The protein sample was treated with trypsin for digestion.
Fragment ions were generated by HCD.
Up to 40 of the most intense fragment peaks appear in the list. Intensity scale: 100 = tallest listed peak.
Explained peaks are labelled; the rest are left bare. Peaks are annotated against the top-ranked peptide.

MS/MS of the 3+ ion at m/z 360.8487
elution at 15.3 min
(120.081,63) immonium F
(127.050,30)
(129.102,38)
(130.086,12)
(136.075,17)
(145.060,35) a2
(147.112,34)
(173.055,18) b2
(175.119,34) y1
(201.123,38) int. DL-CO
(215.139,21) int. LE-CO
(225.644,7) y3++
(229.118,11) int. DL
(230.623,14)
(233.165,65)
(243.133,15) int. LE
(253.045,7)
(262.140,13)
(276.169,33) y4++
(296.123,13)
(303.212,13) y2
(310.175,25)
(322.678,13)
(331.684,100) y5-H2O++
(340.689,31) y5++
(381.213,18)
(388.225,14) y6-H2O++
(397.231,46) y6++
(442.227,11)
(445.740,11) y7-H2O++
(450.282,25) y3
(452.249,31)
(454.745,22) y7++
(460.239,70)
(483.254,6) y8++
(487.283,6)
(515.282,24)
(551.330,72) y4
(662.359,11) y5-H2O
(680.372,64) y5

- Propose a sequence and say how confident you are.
  DGDLETFKR - very strong

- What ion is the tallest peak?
  m/z 331.684 represents y5-H2O++, namely the last 5 residues (ETFKR), charge 2+ after loss of water.

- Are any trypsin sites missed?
  The missed-cleavage count is 1, with no cut after K8.

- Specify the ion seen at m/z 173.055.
  m/z 173.055 is labelled b2, which refers to the first 2 residues (DG), charge 1+.